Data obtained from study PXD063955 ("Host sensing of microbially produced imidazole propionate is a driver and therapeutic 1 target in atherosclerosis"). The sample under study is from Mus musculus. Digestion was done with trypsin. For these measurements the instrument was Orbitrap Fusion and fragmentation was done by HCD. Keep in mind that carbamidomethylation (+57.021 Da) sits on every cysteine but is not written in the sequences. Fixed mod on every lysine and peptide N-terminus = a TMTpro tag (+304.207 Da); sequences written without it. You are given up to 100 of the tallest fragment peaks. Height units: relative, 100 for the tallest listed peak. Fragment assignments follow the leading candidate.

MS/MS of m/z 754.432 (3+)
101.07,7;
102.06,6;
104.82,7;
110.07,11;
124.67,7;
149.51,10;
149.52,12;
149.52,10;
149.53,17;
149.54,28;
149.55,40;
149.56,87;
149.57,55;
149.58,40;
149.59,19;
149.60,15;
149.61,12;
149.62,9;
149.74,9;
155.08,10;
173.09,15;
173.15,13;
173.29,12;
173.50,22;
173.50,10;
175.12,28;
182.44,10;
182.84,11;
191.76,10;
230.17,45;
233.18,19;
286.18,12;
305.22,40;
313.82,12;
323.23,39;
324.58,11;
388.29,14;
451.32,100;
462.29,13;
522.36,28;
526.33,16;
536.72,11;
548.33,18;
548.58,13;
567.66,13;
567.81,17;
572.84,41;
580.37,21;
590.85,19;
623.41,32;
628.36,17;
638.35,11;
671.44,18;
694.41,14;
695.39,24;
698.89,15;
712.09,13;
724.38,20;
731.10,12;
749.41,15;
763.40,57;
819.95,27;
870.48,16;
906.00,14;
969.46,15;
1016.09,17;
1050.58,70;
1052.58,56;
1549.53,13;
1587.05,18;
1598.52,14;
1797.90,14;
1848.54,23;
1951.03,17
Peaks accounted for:
- imm(Q), 101.07
- imm(E), 102.06
- int LTA, 286.18
- cleaved tag, 305.22
- y1, 451.32
- b3²⁺, 462.29
- y2, 522.36
- b4²⁺, 526.33
- b5²⁺, 590.85
- y3, 623.41
- b7²⁺, 698.89
- b8²⁺, 763.40
- b9²⁺, 819.95
- b10²⁺, 870.48
- b11²⁺, 906.00
Likeliest peptide: GKEQESEELTAK (almost certain, 99%)
PTMs: only the fixed ones
Elemental formula: C79[13C]21H168N18[15N]6O33
Monoisotopic mass: 2260.2732 Da
Share of listed intensity explained: 25%
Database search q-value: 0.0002
Protein match: Kinetochore protein Spc25 (Spc25, Q3UA16)
Species: Mus musculus
Residues whose order the peaks leave open: G1-E3, S6-E7